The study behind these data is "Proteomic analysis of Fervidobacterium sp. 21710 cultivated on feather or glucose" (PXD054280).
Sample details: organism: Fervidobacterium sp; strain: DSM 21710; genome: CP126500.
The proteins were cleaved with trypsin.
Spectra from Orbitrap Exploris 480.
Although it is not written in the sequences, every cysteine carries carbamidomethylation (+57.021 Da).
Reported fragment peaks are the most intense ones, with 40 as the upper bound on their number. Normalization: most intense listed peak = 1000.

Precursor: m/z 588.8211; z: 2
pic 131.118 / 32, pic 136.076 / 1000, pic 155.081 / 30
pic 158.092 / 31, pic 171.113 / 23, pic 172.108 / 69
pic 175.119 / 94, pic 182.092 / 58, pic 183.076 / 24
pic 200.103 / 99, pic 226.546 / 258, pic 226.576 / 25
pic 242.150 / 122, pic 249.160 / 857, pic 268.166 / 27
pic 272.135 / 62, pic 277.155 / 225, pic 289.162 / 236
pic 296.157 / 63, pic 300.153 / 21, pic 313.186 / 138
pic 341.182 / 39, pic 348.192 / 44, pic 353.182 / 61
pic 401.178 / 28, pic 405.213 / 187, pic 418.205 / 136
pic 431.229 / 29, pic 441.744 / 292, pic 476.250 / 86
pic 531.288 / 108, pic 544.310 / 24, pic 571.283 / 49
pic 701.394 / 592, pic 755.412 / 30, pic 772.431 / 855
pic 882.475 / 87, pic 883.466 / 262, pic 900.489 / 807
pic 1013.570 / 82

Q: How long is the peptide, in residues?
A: Residues: 10.

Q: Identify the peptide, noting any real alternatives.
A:
- YLQALGLENR, 0.99

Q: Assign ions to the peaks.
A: imm(Y) (136.076), y(1)-NH3 (158.092), int. LG (171.113), int. QA-CO (172.108), y(1) (175.119), int. QA (200.103), int. LQ (242.150), a(2) (249.160), y(2)-NH3 (272.135), b(2) (277.155), y(2) (289.162), int. GLE (300.153), int. LQA (313.186), y(3)-NH3 (401.178), b(3) (405.213), y(3) (418.205), y(8)-H2O^2 (441.744), b(4) (476.250), y(4) (531.288), y(5)-NH3 (571.283), y(6) (701.394), y(7) (772.431), y(8)-H2O (882.475), y(8)-NH3 (883.466), y(8) (900.489), y(9) (1013.570)

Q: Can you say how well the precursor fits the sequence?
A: Computed m/z 588.8222, giving -1.9 ppm error.